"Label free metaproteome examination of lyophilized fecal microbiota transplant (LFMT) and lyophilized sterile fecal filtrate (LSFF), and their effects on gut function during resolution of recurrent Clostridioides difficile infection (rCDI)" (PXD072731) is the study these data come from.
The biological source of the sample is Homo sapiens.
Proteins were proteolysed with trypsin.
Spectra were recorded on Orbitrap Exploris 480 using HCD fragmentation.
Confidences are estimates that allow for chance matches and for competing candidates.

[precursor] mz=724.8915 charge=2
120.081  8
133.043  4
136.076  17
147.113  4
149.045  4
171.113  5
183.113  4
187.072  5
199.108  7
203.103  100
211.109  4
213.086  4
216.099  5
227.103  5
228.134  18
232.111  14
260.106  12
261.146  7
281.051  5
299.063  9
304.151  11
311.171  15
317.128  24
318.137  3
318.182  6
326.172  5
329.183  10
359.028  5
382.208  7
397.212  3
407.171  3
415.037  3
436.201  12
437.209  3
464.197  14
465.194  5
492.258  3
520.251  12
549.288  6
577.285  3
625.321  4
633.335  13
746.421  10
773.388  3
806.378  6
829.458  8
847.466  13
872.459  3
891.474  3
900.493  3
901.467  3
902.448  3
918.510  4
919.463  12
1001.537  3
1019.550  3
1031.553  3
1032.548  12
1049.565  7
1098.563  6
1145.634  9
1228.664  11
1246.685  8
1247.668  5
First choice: LNTAPDGHLILTPS
Est. probability: 99%
Chemical formula: C64H105N17O21
Monoisotopic mass: 1447.7671 Da
Cleavages seen: 8 of 13
Specificity: one end was not made by the enzyme
Residues the ladder does not order: L1-N2, P5-H8, P13-S14
Peak assignments: internal TP-CO = 171.113, internal TP = 199.108, y2 = 203.103, b2-NH3 = 211.109, internal PD = 213.086, internal NT = 216.099, b2 = 228.134, y3 = 304.151, b3-H2O = 311.171, b3 = 329.183, b4-H2O = 382.208, internal PDGH = 407.171, internal PDGHL = 520.251, internal PDGHLI = 633.335, b8 = 806.378, a9 = 891.474, b9 = 919.463, y10-H2O = 1031.553, b10 = 1032.548, y10 = 1049.565, b11 = 1145.634, b12-H2O = 1228.664, b12 = 1246.685